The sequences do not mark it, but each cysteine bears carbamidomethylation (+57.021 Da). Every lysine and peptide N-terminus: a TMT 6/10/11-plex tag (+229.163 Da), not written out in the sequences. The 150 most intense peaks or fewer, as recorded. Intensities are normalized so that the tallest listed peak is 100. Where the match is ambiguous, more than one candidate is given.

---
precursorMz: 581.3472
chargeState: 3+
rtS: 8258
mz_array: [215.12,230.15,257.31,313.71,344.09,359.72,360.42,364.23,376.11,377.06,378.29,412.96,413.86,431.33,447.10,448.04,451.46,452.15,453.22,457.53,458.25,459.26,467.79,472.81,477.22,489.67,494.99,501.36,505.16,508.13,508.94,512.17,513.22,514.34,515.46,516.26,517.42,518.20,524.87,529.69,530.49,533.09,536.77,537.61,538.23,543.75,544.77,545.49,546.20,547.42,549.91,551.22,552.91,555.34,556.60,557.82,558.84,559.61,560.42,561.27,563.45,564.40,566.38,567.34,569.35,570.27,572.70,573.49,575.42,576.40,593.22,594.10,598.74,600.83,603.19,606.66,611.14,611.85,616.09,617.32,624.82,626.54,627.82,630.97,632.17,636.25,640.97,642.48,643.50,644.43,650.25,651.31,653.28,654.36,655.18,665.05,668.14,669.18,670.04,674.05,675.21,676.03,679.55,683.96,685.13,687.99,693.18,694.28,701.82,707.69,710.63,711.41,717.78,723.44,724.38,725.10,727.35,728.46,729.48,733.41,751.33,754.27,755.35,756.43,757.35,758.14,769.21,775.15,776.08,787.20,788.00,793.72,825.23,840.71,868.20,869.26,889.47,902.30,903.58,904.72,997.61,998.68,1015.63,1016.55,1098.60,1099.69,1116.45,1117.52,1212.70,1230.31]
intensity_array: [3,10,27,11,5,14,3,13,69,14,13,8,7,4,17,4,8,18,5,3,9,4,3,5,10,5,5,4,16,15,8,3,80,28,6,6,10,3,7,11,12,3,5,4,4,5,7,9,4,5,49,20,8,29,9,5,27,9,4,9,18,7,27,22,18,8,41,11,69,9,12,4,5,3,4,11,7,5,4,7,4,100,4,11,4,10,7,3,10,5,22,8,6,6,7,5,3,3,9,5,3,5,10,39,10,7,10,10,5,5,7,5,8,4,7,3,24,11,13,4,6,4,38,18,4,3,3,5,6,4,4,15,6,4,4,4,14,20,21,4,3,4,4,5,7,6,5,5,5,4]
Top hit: EVPEAFLTLHK
Confidence: 0.99
Elemental formula: C76[13C]8H134N16[15N]2O21 | Calculated mass: 1741.0180 Da | Error: +1.0 ppm | Explained intensity: 42% | Backbone bonds with an ion: 9 of 10 | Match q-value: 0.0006 | Protein match: Alpha-ketoglutarate-dependent dioxygenase FTO (Fto, Q8BGW1) | Position in protein: 64-74 | Species: Mus musculus | Order not shown by the fragments: E1-V2
Annotation:
376.11	y1
513.22	y2
257.31	y2²⁺
626.54	y3
313.71	y3²⁺
727.35	y4
364.23	y4²⁺
529.69	y7²⁺
458.25	b2
555.34	b3
755.35	b5
902.30	b6
508.13	b7²⁺
1116.45	b8
558.84	b8²⁺
683.96	b10²⁺
549.91	b8-H2O²⁺
575.42	precursor-H2O³⁺
377.06	y1 13C
514.34	y2 13C
728.46	y4 13C
756.43	b5 13C

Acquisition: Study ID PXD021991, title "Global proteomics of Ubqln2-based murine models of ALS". Species listed for the study: Homo sapiens and Mus musculus. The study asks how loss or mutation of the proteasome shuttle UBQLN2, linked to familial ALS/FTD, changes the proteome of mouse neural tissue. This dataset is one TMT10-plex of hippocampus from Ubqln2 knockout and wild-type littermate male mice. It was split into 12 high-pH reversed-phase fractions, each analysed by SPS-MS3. Recorded for this sample: material: hippocampus; tmt channels: Ubqln2 knockout and wild type littermates mixed; method: TMT10-plex SPS-MS3, Orbitrap Fusion; fraction: 11. Cleavage enzyme: trypsin. Frag. method: CID. Fragment m/z values are accurate only to about 0.5.